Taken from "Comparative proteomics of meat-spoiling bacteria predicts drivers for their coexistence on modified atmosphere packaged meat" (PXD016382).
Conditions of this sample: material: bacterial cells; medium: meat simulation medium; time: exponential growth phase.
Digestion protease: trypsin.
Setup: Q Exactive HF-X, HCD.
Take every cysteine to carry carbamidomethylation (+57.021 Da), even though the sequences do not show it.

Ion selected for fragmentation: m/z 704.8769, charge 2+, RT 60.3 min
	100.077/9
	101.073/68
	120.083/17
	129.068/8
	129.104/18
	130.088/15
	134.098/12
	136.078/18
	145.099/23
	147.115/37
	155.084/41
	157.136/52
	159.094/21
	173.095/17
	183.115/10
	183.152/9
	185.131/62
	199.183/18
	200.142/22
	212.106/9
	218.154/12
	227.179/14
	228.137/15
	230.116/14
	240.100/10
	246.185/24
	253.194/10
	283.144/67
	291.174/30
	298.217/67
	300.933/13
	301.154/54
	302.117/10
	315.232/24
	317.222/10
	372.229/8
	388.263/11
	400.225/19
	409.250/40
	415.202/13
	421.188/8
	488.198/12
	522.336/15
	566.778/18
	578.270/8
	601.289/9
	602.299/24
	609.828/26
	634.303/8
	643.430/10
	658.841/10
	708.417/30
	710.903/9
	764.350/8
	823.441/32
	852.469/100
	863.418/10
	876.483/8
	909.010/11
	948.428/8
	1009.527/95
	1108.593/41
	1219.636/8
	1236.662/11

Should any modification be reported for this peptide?
None to report.

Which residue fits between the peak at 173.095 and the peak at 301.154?
The distance between the peaks is 128.059, which fits the residue mass of glutamine (Q), 128.059.

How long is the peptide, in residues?
Residue count: 11.

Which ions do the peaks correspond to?
147.115 [y1 +K], 246.185 [y2 +V], 409.250 [y3 +Y], 522.336 [y4 +L], 708.417 [y5 +W], 823.441 [y6 +D], 1009.527 [y7 +W], 1108.593 [y8 +V], 1236.662 [y9 +Q], 173.095 [b2 +AT], 301.154 [b3 +Q], 400.225 [b4 +V], 129.104 [y1-H2O], 130.088 [y1-NH3], 1219.636 [y9-NH3], 609.828 [y9-H2O++], 155.084 [b2-H2O], 283.144 [b3-H2O], 145.099 [a2], 372.229 [a4], 200.142 [internal QV-CO], 212.106 [internal TQ-H2O], 228.137 [internal QV], 230.116 [internal TQ], 302.117 [internal WD], 415.202 [internal DWL], 488.198 [internal WDW], 578.270 [internal DWLY], 601.289 [internal WDWL], 101.073 [imm Q], 136.078 [imm Y], 159.094 [imm W]

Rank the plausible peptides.
ATQVWDWLYVK (99%)

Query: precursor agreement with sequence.
Calculated m/z: 704.8666; error: +14.6 ppm.

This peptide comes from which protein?
Probable dual-specificity RNA methyltransferase RlmN (rlmN, A0A2R7ZUG5, Carnobacterium divergens), residues 27 to 37 (not unique: other genes encoding it, 1).